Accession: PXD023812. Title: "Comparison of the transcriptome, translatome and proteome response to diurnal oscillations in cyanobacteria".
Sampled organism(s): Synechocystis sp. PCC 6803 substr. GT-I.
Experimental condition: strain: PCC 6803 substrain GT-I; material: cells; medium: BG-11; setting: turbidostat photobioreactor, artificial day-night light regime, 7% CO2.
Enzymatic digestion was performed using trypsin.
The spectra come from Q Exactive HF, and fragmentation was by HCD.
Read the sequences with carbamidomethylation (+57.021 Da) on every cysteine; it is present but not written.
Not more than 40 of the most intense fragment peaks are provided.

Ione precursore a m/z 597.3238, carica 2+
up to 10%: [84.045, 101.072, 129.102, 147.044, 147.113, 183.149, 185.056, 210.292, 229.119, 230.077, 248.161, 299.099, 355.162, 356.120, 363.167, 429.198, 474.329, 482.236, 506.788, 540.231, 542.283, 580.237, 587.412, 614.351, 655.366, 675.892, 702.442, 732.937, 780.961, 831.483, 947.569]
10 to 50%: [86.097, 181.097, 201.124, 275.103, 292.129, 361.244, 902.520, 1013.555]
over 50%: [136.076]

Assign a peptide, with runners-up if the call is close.
1. YQAEDLLLTK - 0.99

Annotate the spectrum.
{"immonium Y": 136.08, "y8": 902.52, "b2": 292.13, "immonium L/I": 86.10, "b2-NH3": 275.10, "y3": 361.24, "y9-NH3": 1013.56, "internal DL-CO": 201.12, "y9-H2O++": 506.79, "y1": 147.11, "y2": 248.16, "y7": 831.48, "immonium Q": 101.07, "internal AEDL": 429.20, "y5": 587.41, "y6": 702.44, "y4": 474.33, "immonium E-H2O": 84.05, "internal DL": 229.12, "y1-H2O": 129.10, "b3": 363.17}

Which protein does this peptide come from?
ATP-dependent 6-phosphofructokinase 2 (pfkA2, Q55988), residues 54 to 63.

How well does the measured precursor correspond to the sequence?
Since the calculated m/z is 597.3243, the error works out to -0.8 ppm.